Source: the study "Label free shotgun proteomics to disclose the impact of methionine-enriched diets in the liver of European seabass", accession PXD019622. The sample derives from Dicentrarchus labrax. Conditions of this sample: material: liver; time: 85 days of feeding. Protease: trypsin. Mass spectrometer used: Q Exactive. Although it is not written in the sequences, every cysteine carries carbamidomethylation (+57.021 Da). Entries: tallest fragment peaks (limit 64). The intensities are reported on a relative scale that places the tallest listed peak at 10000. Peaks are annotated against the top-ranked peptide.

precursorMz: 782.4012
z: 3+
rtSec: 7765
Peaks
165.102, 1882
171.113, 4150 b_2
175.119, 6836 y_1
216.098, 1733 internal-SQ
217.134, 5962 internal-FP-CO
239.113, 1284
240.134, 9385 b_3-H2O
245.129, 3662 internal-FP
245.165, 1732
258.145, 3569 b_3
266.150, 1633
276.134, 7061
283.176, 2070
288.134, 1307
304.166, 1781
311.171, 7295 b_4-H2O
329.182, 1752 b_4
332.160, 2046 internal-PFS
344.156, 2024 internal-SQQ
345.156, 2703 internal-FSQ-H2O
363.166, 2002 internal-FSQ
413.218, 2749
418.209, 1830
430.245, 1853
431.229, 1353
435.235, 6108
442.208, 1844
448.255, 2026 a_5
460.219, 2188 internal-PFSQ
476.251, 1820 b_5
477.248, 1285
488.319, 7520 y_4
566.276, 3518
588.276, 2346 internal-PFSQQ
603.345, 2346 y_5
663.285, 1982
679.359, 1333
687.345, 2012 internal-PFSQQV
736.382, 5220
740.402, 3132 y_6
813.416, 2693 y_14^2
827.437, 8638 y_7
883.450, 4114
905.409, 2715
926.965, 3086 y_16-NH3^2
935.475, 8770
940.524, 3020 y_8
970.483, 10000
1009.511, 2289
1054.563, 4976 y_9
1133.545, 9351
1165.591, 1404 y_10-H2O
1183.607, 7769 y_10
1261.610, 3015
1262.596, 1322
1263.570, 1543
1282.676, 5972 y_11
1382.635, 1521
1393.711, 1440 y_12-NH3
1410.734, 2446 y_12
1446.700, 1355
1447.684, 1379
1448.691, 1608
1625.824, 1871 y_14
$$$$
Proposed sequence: GLSAFPFSQQVENLSHDSLIR, probability 0.99
Chemical formula: C104H161N29O33 | Matched intensity: 55% | Cleavages seen: 15 of 20 | Protein: Direct IAP-binding protein with low pI (LOC127362293, A0A8P4G9I4) | Residues: 79-99 | Precursor neutral mass: 2344.182 Da | Order taken from the database: G1-L2, P6-F7, S8-Q9, S18-I20
Likely co-fragmented peptide: GVFQYSFGLMPYR/2 at m/z 782.88, with 304.166 is b_3, 435.235 is y_3, 566.276 is y_4, 679.359 is y_5, 736.382 is y_6, 883.450 is y_7, 970.483 is y_8, 1133.545 is y_9, 1261.610 is y_10